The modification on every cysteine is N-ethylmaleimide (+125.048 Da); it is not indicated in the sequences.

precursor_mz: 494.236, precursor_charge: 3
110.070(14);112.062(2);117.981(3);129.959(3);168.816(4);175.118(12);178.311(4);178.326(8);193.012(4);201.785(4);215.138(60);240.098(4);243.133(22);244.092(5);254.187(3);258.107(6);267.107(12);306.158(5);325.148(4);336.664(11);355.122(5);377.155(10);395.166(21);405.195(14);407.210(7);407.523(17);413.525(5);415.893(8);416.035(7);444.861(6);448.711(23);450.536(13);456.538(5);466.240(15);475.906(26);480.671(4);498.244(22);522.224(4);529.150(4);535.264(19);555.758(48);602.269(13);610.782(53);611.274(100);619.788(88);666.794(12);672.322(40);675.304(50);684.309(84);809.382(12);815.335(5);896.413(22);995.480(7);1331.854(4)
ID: LEQDVSHHQTMR
Chance of being right: 0.99
Other contenders: -
Elemental formula: C60H97N21O21S
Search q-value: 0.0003
Measured neutral mass: 1479.686 Da
Order not fixed by the main ion series: none
Interpreted peaks: {"110.07": "imm. H", "175.12": "y(1)", "215.14": "a(2)", "240.10": "internal-EQ-H2O", "243.13": "b(2)", "244.09": "internal-QD", "258.11": "internal-EQ", "306.16": "y(2)", "336.66": "y(5)(2+)", "405.20": "b(7)(2+)", "407.21": "y(3)", "413.53": "y(10)(3+)", "448.71": "y(7)(2+)", "456.54": "y(11)(3+)", "498.24": "y(8)(2+)", "535.26": "y(4)", "555.76": "y(9)(2+)", "610.78": "y(10)-H2O(2+)", "611.27": "y(10)-NH3(2+)", "619.79": "y(10)(2+)", "672.32": "b(6)", "675.30": "y(11)-H2O(2+)", "684.31": "y(11)(2+)", "809.38": "b(7)", "896.41": "y(7)", "995.48": "y(8)"}

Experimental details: The study's record names Yarrowia lipolytica and Rhodotorula toruloides. The sample: strain: IFO0880; material: cells; method: label-free data-dependent acquisition, Orbitrap Fusion Lumos. Peptides were produced with trypsin as the protease. Fragmented using HCD.